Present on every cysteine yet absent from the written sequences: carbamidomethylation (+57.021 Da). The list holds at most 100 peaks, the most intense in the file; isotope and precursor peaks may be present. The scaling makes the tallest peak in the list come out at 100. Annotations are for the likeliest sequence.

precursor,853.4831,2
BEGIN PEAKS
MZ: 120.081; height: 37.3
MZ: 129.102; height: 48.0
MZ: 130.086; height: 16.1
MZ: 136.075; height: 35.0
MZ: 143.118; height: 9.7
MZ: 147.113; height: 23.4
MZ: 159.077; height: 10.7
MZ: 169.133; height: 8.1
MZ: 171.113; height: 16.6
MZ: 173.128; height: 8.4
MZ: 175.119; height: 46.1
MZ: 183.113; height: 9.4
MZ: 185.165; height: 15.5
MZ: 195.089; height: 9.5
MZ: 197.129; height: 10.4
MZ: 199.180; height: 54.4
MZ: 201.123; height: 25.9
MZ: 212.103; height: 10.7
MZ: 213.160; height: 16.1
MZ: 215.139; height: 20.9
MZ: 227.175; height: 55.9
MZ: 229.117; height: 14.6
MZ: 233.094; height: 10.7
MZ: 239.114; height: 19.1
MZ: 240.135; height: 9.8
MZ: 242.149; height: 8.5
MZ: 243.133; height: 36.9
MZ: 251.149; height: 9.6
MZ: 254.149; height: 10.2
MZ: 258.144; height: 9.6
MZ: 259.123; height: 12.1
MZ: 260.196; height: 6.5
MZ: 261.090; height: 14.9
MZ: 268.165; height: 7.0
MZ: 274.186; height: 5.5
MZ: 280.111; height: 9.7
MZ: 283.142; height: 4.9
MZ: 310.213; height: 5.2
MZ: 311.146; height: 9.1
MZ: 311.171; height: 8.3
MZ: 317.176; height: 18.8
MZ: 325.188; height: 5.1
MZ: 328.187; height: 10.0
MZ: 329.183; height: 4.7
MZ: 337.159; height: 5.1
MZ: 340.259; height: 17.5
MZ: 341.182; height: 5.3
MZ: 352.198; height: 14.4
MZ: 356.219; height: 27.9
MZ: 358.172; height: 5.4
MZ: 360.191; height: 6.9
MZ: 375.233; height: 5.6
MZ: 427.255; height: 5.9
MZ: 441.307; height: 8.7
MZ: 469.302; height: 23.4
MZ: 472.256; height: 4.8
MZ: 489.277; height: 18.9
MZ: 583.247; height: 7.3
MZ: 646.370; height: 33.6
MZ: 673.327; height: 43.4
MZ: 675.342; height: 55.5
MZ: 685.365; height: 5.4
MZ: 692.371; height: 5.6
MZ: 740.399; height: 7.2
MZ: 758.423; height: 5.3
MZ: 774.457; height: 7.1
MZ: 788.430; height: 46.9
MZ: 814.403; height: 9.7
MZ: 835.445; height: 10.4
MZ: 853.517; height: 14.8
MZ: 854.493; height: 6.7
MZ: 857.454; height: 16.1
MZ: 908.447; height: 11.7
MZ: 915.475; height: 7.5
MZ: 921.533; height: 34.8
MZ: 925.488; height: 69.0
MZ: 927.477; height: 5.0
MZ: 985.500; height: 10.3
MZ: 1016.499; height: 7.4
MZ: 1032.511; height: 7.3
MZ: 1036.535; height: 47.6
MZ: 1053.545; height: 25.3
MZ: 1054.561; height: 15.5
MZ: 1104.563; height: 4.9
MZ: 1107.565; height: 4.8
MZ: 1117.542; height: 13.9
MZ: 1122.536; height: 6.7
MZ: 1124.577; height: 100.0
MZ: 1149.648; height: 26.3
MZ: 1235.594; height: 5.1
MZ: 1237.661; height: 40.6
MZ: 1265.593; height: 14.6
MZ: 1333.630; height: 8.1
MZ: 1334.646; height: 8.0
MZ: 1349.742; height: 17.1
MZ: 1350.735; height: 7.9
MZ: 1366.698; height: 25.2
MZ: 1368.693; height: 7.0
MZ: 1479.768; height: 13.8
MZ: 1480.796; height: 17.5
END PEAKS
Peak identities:
y10	1124.577
y8	925.488
b2	227.175
y6	675.342
a2	199.180
y7	788.430
y1	175.119
y11	1237.661
internal ILE	356.219
y9	1053.545
y12	1366.698
b4	469.302
y4	489.277
b3	340.259
y8-17	908.447
a4	441.307
y13^2	740.399
internal LEIA	427.255
y3	375.233
y2	274.186
internal AQH	337.159
y10-17	1107.565
y4-17	472.256
Candidate sequences: {"LILEIAQHLGENTVR": "99%"}
Modified residues: none | Precursor error: -0.4 ppm | Explained intensity: 39% | Bonds covered: 12 of 14 | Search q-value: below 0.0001

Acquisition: In terms of species, the sample is from Schistosoma mansoni. Proteolysis was carried out with trypsin.